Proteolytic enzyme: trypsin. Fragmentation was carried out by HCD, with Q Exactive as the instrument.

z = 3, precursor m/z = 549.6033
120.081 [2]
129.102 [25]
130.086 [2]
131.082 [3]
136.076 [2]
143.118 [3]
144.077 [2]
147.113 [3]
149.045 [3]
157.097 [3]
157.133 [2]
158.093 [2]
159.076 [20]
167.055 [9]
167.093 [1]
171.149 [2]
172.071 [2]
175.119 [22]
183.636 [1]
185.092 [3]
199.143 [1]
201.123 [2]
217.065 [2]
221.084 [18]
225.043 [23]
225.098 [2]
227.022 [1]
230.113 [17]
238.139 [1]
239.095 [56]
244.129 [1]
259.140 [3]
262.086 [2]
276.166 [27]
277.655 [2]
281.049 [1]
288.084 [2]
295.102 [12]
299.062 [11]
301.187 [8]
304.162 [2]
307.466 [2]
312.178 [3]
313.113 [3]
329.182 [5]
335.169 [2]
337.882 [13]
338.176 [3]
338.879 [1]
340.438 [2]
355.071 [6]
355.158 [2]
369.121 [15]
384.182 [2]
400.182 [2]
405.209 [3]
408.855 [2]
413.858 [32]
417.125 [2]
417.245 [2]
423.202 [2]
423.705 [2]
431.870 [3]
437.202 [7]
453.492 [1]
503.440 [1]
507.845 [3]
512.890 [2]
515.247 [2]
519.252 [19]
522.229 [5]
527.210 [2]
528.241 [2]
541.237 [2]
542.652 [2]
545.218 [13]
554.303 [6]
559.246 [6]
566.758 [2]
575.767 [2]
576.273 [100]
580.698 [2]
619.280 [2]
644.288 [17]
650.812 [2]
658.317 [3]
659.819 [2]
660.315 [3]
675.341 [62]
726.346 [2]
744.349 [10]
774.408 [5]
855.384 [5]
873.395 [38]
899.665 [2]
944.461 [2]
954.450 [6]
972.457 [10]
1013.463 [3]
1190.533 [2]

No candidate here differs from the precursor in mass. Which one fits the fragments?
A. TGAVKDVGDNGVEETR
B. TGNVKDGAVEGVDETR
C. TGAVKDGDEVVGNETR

C, TGAVKDGDEVVGNETR.

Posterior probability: 99%
What each peak is: 175.119 -> y1, 276.166 -> y2, 405.209 -> y3, 519.252 -> y4, 576.273 -> y5, 675.341 -> y6, 338.176 -> y6 2+, 774.408 -> y7, 1190.533 -> y11, 659.819 -> y12 2+, 159.076 -> b2, 230.113 -> b3, 329.182 -> b4, 744.349 -> b8, 873.395 -> b9, 437.202 -> b9 2+, 972.457 -> b10, 158.093 -> y1-NH3, 259.140 -> y2-NH3, 559.246 -> y5-NH3, 658.317 -> y6-NH3, 650.812 -> y12-H2O 2+, 726.346 -> b8-H2O, 855.384 -> b9-H2O, 954.450 -> b10-H2O, 131.082 -> a2, 301.187 -> a4, 129.102 -> internal VG-CO, 144.077 -> internal GN-CO, 157.097 -> internal VG, 171.149 -> internal VV-CO, 172.071 -> internal GN, 199.143 -> internal VV, 244.129 -> internal KD, 288.084 -> internal DGD, 400.182 -> internal VGNE, 417.125 -> internal DGDE, 660.315 -> y12 2+ iso1